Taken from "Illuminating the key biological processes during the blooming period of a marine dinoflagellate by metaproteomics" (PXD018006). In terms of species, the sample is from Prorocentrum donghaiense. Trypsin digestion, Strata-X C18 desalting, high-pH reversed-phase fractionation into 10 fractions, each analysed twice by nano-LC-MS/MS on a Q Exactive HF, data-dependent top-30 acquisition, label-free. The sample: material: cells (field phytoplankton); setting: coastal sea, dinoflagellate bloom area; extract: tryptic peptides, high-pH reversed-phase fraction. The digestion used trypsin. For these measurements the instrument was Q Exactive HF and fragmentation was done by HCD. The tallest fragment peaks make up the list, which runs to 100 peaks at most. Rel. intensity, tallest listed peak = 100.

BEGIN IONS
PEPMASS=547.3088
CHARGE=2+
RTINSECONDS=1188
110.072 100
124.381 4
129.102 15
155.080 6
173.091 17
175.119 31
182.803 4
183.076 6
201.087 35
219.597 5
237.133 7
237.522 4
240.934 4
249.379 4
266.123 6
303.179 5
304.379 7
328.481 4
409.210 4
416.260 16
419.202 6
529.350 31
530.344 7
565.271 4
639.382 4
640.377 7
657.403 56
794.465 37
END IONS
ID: EAVHQLLQR (0.99)
Modifications: none
Chemical formula: C47H80N16O14
Precursor error: -0.9 ppm
Explained intensity: 83%
Bond coverage: 7 of 8
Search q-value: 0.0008
Neutral mass: 1092.603 Da
Peak labels: 110.072 (imm H) | 173.091 (a2+) | 175.119 (y1+) | 183.076 (b2-H2O+) | 201.087 (b2+) | 237.133 (int. VH) | 266.123 (int. HQ) | 303.179 (y2+) | 416.260 (y3+) | 419.202 (b4-H2O+) | 529.350 (y4+) | 565.271 (b5+) | 640.377 (y5-NH3+) | 657.403 (y5+) | 794.465 (y6+)